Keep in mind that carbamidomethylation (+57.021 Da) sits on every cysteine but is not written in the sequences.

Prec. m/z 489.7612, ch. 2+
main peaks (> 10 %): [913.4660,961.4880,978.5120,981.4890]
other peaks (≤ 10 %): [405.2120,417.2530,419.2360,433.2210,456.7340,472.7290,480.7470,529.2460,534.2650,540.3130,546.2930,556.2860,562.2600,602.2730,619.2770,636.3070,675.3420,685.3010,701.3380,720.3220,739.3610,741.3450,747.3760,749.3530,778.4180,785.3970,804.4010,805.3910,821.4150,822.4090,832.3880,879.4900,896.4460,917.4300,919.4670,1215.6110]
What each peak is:
m/z 417.2530: y4
m/z 546.2930: y5
m/z 675.3420: y6
m/z 822.4090: y7
m/z 433.2210: b3
m/z 562.2600: b4
m/z 619.2770: b5
m/z 747.3760: b6
m/z 804.4010: b7
m/z 805.3910: y7-NH3
m/z 534.2650: a4
m/z 480.7470: parent-H2O++
m/z 978.5120: parent
Rank 1: RFEEGKGR
Certainty: 0.90
Other contenders: none found
Monoisotopic mass: 977.5043 Da
Matched intensity: 55%
Bonds covered: 7 of 7
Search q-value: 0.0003

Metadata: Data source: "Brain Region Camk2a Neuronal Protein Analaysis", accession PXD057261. The specimen is from Mus musculus. Experimental condition: extract: BONCAT-labelled protein enrichment (DBCO beads). The proteins were cleaved with trypsin. The experiment used timsTOF Pro as its mass spectrometer.